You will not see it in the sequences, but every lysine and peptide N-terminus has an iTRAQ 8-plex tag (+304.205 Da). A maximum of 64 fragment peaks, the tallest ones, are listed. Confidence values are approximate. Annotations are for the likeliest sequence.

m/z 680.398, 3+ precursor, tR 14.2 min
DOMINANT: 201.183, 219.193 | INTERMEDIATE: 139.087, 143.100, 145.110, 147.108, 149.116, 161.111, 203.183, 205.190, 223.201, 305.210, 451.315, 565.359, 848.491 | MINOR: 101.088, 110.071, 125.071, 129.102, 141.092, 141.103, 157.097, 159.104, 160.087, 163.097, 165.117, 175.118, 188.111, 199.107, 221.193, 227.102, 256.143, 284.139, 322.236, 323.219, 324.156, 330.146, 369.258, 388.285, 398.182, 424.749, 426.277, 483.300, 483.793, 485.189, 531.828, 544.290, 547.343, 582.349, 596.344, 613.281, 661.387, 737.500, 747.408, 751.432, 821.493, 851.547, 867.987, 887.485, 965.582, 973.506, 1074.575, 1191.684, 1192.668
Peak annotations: 451.315 -> y1+ +K; 565.359 -> y2+ +N; 751.432 -> y3+ +W; 848.491 -> y4+ +P; 424.749 -> y4++; 1074.575 -> y6+ +PE; 737.500 -> b1+ +K; 369.258 -> b1++; 851.547 -> b2+ +N; 426.277 -> b2++; 965.582 -> b3+ +N; 483.300 -> b3++; 531.828 -> b4++ +P; 1191.684 -> b5+ +E; 596.344 -> b5++; 547.343 -> y2-H2O+; 324.156 -> int PEP; 398.182 -> int PWN; 305.210 -> whole tag
Putative IDs:
1. KNNPEPWNK [99%]
Molecular formula: C71[13C]21H147N24[15N]3O24
Share of listed intensity explained: 26%
Bonds covered: 8 of 8
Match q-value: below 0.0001
Neutral mass: 2038.172 Da
Residues whose order the peaks leave open: none

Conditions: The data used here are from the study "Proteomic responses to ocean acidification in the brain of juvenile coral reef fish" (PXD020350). Derived from Acanthochromis polyacanthus. Experimental condition: material: whole brain; time: juvenile, 5 weeks old; extract: protein, tryptic peptides, SCX fractionated; mixed channels: control and elevated CO2 (short-term, long-term, inter-generational) for sensitive and tolerant parental phenotypes. The proteins underwent trypsin digestion. Measured on Q Exactive HF.